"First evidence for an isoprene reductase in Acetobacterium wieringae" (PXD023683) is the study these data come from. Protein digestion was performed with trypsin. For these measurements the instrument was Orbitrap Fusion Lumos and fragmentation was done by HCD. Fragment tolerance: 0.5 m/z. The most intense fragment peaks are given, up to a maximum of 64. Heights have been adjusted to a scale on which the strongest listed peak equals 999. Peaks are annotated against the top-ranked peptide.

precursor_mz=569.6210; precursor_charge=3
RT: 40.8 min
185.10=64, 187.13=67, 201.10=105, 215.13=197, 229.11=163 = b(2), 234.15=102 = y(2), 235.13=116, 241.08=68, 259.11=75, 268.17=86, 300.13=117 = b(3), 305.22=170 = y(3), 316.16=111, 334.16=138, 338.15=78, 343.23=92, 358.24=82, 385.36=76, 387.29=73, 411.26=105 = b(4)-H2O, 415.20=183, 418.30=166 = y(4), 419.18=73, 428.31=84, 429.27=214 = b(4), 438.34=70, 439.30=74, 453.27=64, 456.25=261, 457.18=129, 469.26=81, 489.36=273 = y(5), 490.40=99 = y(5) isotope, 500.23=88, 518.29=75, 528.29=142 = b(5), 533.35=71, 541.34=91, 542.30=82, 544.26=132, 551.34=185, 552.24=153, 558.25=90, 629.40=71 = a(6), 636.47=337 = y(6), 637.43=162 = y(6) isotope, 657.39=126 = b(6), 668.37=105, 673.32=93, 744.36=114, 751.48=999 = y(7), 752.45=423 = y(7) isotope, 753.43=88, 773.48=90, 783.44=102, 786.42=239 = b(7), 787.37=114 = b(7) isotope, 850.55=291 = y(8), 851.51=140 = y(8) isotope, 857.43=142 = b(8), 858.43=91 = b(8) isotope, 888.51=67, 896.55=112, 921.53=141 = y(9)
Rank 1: IDAEVEEAVDFALASK (0.99)
Mods: none
Elemental formula: C75H119N17O28
Theoretical neutral mass: 1705.8410 Da
Error: +0.1 ppm
Share of listed intensity explained: 54%
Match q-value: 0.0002
Residues the ladder does not order: I1-D2, S15-K16